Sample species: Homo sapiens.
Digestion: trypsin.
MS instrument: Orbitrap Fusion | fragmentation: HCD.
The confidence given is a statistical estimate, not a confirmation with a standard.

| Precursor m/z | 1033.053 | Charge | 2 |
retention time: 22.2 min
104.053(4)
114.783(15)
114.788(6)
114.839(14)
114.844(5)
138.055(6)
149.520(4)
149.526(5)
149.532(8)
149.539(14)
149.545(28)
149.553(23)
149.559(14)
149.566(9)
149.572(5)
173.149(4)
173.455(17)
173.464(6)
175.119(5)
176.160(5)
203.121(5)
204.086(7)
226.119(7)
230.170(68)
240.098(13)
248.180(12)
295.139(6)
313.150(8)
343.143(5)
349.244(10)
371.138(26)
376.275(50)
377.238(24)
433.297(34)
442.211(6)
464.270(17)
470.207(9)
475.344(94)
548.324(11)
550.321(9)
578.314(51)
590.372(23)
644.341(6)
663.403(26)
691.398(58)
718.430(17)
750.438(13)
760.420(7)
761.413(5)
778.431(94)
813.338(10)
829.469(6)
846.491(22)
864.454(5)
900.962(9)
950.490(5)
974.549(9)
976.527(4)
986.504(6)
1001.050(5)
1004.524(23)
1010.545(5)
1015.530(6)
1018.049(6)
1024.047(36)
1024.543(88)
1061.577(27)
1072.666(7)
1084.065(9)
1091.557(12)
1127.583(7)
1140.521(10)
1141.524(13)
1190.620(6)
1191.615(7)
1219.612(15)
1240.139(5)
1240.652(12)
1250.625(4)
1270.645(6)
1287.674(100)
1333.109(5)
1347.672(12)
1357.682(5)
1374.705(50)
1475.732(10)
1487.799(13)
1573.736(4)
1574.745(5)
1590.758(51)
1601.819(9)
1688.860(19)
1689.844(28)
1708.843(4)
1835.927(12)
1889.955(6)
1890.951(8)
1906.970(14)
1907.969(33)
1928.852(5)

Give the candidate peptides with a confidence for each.
[+229.1629]-FSNLSPESQQQDVK[+229.1629] (near certain)

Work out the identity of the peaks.
1287.674 is y9, 778.431 is b5, 475.344 is y2, 1024.543 is prec-NH3++, 230.170 is whole tag, 691.398 is b4, 1590.758 is b12, 578.314 is b3, 1374.705 is y10, 376.275 is y1, 1024.047 is prec-H2O++, 1061.577 is y7, 663.403 is a4, 377.238 is b1, 1004.524 is b7, 590.372 is y3, 846.491 is y5, 1688.860 is y13, 464.270 is b2, 718.430 is y4, 1219.612 is b9, 1487.799 is y11, 750.438 is a5, 1347.672 is b10, 1091.557 is b8, 349.244 is a1, 1475.732 is b11, 1601.819 is y12, 550.321 is a3, 974.549 is y6, 760.420 is b5-H2O, 1191.615 is a9, 1190.620 is y8, 1270.645 is y9-NH3, 829.469 is y5-NH3, 644.341 is y9++, 1574.745 is b12-NH3 13C, 1357.682 is y10-NH3, 1573.736 is b12-NH3, 976.527 is a7